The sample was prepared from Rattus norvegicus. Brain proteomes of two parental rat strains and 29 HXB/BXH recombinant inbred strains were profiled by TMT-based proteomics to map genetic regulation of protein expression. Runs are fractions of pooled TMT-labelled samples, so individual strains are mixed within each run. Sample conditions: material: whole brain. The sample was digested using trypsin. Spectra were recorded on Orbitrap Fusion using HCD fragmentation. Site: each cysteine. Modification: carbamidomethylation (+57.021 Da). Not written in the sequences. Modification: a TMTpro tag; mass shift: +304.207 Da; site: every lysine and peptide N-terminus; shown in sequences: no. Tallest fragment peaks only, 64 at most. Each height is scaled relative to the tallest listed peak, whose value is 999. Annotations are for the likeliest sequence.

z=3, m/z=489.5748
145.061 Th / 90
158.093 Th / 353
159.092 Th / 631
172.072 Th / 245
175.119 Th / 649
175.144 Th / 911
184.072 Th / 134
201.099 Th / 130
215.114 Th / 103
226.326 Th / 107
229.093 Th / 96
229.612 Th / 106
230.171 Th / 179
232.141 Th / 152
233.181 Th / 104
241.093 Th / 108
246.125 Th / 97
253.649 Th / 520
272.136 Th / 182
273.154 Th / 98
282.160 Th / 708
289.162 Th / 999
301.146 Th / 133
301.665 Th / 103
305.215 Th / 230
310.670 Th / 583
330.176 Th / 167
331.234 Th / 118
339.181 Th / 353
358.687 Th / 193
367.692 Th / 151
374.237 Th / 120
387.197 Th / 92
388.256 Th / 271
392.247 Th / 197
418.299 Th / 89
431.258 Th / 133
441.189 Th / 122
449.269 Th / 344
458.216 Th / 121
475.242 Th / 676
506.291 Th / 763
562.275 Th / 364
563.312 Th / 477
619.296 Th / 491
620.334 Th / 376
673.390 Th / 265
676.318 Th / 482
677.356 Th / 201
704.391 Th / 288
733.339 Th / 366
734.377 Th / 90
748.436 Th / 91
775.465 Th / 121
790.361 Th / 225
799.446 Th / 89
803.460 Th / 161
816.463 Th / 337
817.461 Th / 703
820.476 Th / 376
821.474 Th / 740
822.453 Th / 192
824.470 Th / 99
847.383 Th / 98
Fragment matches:
145.06 → internal GS
158.09 → y1-NH3
159.09 → imm. W
172.07 → internal GGG
175.12 → y1
215.11 → y2-NH3
229.09 → internal GGGG
229.61 → y4-NH3(2+)
232.14 → y2
272.14 → y3-NH3
289.16 → y3
301.15 → y6-H2O(2+)
305.22 → tag ion
392.25 → b1
431.26 → b2-H2O
449.27 → b2
458.22 → y4-NH3
475.24 → y4
506.29 → b3
562.28 → y5
563.31 → b4
619.30 → y6
620.33 → b5
676.32 → y7
677.36 → b6
733.34 → y8
734.38 → b7
790.36 → y9
847.38 → y10
Sequences that fit: {"SGGGGGGGGGSWGGR": "near certain"}
PTMs: only the fixed ones | Molecular formula: C53[13C]7H92N20[15N]2O21 | Monoisotopic mass: 1465.6983 Da | Explained intensity: 51% | Backbone bonds with an ion: 14 of 14 | Source protein: Heterogeneous nuclear ribonucleoprotein A0 (Hnrnpa0, A0ABK0LU98) | Measured neutral mass: 1465.703 Da | Residues the ladder does not order: none